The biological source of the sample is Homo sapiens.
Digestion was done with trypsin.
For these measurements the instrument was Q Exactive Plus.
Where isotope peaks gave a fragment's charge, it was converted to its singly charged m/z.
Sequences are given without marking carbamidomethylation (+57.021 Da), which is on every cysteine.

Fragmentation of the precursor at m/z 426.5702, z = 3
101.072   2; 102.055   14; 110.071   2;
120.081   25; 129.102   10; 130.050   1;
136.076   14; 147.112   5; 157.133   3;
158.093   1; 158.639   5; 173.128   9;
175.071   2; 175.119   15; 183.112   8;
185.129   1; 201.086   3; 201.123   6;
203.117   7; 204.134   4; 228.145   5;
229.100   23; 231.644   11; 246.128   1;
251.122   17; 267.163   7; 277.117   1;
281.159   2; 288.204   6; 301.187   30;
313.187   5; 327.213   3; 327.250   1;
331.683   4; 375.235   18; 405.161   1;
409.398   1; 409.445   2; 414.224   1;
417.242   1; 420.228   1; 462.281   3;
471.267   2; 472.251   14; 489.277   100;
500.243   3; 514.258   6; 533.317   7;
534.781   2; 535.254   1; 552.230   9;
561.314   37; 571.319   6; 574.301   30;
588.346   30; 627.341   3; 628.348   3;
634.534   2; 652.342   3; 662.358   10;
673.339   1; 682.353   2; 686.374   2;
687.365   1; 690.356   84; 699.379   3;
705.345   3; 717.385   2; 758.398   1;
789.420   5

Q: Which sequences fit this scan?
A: ARVYAEVNSLR
Certainty: confident, 99%

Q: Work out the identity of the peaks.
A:
  175.119 y1
  288.204 y2
  375.235 y3
  489.277 y4
  588.346 y5
  717.385 y6
  228.145 b2
  327.213 b3
  561.314 b5
  281.159 b5^2+
  690.356 b6
  789.420 b7
  158.093 y1-NH3
  471.267 y4-H2O
  472.251 y4-NH3
  571.319 y5-NH3
  699.379 y6-H2O
  533.317 a5
  662.358 a6
  173.128 SL-CO internal
  183.112 SL-H2O internal
  201.086 AE internal
  201.123 SL internal
  102.055 imm. E
  136.076 imm. Y

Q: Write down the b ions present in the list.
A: b2, b3, b5, b6 and b7.

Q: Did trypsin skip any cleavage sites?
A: No cut occurred after R2, so the count is 1.

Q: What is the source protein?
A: Casein kinase II subunit alpha' (CSNK2A2, P19784), residues 10 to 20.

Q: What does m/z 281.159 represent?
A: The ion observed at m/z 281.159 is b5^2+. It represents the first 5 residues (ARVYA), charge 2+.